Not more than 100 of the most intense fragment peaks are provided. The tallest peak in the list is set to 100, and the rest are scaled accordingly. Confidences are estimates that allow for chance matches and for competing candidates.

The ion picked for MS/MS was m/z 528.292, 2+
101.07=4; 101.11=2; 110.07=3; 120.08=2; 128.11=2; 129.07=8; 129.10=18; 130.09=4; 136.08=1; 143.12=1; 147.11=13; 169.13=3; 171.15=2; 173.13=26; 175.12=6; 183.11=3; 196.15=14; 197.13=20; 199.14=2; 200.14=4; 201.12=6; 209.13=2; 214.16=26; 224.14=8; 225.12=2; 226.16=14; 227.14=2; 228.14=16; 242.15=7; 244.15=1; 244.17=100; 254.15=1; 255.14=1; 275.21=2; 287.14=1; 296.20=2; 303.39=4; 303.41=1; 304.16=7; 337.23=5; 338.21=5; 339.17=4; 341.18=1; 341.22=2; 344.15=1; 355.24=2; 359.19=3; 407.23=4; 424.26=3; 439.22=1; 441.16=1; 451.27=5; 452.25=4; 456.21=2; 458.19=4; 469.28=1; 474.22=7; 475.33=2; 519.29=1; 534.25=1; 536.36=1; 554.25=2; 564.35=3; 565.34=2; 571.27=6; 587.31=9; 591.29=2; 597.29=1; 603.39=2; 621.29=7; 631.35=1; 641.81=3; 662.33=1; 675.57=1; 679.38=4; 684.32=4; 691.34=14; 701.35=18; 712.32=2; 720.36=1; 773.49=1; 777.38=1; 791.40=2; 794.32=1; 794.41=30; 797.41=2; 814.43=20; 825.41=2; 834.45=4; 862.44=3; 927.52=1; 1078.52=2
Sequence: QILNIDDPK
P(correct): 0.99
PTMs: none
Elemental formula: C46H78N12O16
Matched intensity: 64%
Cleavages seen: 8 of 8
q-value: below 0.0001
Taxon: Drosophila melanogaster
Measured neutral mass: 1054.569 Da
Residues the ladder does not order: none
Fragment annotation: 101.07 a1+ | 101.11 immonium K | 129.10 y1-H2O+ | 130.09 y1-NH3+ | 147.11 y1+ | 200.14 int(LN-CO) | 214.16 a2+ | 224.14 b2-H2O+ | 225.12 b2-NH3+ | 226.16 y2-H2O+ | 227.14 y2-NH3+ | 228.14 int(LN) | 242.15 b2+ | 244.17 y2+ | 337.23 b3-H2O+ | 338.21 b3-NH3+ | 341.18 y3-H2O+ | 341.22 int(ILN) | 344.15 int(IDD) | 355.24 b3+ | 359.19 y3+ | 451.27 b4-H2O+ | 452.25 b4-NH3+ | 456.21 y4-H2O+ | 458.19 int(NIDD) | 469.28 b4+ | 474.22 y4+ | 519.29 precursor-H2O++ | 564.35 b5-H2O+ | 565.34 b5-NH3+ | 587.31 y5+ | 679.38 b6-H2O+ | 684.32 y6-NH3+ | 701.35 y6+ | 794.41 b7-H2O+ | 797.41 y7-NH3+ | 814.43 y7+ | 927.52 y8+

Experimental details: The biological material was derived from Drosophila melanogaster. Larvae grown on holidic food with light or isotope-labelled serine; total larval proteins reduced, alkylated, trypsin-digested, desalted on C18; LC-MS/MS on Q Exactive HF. Peptides were produced with trypsin as the protease. Fragment ions were generated by HCD.